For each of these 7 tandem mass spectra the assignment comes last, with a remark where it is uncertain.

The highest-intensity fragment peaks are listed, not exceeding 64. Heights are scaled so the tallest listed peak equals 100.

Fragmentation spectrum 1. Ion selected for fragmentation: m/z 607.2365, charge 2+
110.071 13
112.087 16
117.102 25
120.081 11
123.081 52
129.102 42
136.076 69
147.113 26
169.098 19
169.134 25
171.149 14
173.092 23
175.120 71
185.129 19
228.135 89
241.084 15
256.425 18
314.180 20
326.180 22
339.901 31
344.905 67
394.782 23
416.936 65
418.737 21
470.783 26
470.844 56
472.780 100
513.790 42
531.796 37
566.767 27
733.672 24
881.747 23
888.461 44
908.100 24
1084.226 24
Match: unassigned

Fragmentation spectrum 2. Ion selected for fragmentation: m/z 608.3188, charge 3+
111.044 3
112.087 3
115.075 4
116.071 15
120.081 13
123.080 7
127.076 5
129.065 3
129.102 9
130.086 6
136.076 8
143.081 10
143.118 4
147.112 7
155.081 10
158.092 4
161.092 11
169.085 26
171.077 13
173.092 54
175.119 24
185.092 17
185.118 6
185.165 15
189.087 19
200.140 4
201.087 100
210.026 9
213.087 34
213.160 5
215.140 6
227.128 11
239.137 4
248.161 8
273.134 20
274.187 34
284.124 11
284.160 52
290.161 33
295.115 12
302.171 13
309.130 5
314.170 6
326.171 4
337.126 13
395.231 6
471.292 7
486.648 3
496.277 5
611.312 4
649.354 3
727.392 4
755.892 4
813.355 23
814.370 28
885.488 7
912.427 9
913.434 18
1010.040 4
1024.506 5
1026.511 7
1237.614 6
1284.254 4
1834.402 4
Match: AELPDAGAGRPNLTGEVR
Reliability: 70%
Fragment matches:
- 201.087: b2
- 173.092: a2
- 274.187: y2
- 175.119: y1
- 284.124: PDA internal
- 885.488: y8
- 314.170: b3
- 158.092: y1-NH3
- 326.171: LPD internal
- 649.354: y13++
- 112.087: Imm-R-NH3

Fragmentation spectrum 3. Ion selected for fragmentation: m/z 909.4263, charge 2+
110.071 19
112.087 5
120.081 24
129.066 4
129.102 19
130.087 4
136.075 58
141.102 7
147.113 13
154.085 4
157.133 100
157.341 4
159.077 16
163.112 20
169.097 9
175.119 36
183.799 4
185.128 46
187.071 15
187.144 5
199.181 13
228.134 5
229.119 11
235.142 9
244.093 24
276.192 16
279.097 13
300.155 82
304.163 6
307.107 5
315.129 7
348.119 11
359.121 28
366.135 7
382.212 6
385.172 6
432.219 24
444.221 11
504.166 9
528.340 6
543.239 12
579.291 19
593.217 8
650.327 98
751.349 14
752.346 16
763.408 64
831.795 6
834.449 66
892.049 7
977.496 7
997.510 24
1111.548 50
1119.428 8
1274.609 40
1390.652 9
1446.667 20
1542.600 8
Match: unidentified

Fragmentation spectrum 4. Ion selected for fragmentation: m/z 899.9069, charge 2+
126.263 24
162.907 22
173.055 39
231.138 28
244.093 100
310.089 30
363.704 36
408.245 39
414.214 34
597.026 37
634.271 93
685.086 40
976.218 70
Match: not identified

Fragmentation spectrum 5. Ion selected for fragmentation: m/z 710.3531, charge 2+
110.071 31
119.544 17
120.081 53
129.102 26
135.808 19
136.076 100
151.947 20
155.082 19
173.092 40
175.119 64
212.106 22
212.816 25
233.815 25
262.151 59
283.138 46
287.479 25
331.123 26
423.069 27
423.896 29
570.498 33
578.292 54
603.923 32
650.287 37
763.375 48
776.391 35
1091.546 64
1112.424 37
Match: EAGATNIIIC[Carbamidomethyl]DSR
Reliability: 70%
Fragment matches:
- 175.119: y1
- 1091.546: y9
- 262.151: y2
- 763.375: y6
- 173.092: a2
- 650.287: y5

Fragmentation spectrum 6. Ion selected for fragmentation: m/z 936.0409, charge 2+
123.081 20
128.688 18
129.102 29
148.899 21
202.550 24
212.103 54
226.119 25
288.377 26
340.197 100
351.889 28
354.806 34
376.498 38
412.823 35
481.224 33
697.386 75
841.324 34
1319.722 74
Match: VLPNKPQKPTAPGGPELK
Reliability: 60%
Fragment matches:
- 340.197: PNK internal
- 697.386: y7
- 1319.722: y13
- 212.103: PGG internal
- 129.102: y1-H2O
- 226.119: APG internal

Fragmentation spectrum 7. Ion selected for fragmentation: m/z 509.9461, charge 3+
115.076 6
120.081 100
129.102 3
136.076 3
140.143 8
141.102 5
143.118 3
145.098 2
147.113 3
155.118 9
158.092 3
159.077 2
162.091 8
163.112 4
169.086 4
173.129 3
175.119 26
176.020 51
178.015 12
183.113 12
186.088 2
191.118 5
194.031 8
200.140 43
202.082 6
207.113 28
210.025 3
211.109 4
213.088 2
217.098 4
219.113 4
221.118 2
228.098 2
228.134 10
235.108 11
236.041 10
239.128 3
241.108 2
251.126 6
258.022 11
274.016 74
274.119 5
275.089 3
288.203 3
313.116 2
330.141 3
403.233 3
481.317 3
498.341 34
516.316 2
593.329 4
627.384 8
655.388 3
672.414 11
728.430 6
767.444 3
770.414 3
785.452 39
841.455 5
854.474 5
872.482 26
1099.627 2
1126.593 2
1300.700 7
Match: NLSNAGIADIRVER
Reliability: 90%
Explained intensity: 17%
Order taken from the database: N1-L2, S3-N4, A5-D9, I10-R11, V12-E13
Fragment matches:
- 200.140: a2
- 175.119: y1
- 672.414: y5
- 228.134: b2
- 1300.700: y12
- 841.455: y7-NH3
- 211.109: b2-NH3
- 770.414: y6-NH3
- 403.233: y3
- 158.092: y1-NH3
- 655.388: y5-NH3
- 1099.627: y10

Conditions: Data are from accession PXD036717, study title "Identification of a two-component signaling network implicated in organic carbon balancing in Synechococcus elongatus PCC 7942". The origin of the sample is Synechococcus elongatus PCC 7942 = FACHB-805. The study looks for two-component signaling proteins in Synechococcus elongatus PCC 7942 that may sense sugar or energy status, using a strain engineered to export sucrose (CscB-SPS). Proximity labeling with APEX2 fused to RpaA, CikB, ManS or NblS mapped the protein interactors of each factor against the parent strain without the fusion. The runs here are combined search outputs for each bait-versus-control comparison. APEX2 proximity labeling with biotin phenol and H2O2, streptavidin enrichment, SDS-PAGE, in-gel trypsin digestion; nanoLC C18 with Easy-nLC 1000, Q Exactive, top-15 DDA with HCD. Cleavage enzyme: trypsin. The instrument used was Q Exactive. Note that fragments of known charge are reported as if singly charged.